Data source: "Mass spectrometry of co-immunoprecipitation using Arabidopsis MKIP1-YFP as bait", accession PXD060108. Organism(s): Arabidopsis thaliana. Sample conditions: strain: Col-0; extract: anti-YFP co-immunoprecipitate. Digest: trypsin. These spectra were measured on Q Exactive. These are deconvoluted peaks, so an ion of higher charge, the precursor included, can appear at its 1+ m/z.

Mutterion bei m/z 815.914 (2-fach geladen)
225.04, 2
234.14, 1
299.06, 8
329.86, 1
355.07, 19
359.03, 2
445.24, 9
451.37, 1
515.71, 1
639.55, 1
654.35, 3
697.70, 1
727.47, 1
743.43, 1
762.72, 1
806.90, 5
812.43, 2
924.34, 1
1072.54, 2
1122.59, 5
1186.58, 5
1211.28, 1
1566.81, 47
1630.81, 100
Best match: RPITADSALM(+15.99)NPNSK (very likely)
Elemental formula: C67H115N21O24S
Calculated monoisotopic mass: 1629.8145 Da
Explained intensity: 60%
Protein: Clathrin heavy chain 2 (CHC2, Q0WLB5)
Taxon: Arabidopsis thaliana
Measured neutral mass: 1629.813 Da
Order taken from the database: R1-D6, S7-A8, L9-M10, P12-N13, S14-K15
What each peak is:
- 234.14: y2
- 445.24: y4
- 654.35: b6
- 806.90: parent-H2O^2+
- 812.43: b8
- 1072.54: b10
- 1122.59: b11-CH4SO
- 1186.58: b11
- 1630.81: parent